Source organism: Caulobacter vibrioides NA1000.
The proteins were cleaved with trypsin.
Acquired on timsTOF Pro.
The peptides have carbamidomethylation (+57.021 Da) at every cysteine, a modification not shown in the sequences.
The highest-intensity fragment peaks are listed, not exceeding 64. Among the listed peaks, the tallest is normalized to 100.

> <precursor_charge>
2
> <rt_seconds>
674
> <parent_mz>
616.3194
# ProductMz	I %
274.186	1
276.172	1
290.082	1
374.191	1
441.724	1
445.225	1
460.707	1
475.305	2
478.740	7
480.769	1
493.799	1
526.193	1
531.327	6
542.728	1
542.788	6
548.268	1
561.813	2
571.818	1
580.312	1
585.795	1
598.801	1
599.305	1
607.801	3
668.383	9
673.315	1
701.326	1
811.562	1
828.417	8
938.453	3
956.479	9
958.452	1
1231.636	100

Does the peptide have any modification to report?
Negative.

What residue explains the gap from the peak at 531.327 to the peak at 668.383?
The spacing comes out at 137.056. That corresponds to histidine (H), residue mass 137.059.

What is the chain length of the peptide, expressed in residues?
Its length is 10 residues.

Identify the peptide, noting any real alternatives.
FKQCHGSLVR
Assignment confidence: 0.99
Not ruled out: none found

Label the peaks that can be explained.
1231.636: p+, 668.383: y6+, 956.479: y8+, 828.417: y7+, 478.740: y8++, 542.788: y9++, 531.327: y5+, 607.801: p-NH3++, 938.453: y8-H2O+, 958.452: b8+, 274.186: y2+, 701.326: b5+, 276.172: b2+

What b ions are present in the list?
b2, b5 and b8.

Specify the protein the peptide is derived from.
Protein translocase subunit SecA (secA, B8H392), residues 914 to 923.

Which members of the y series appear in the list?
y2, y5, y6, y7, y8 and y9.

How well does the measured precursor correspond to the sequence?
The calculated m/z equals 616.3219; accordingly, the error equals -4.0 ppm.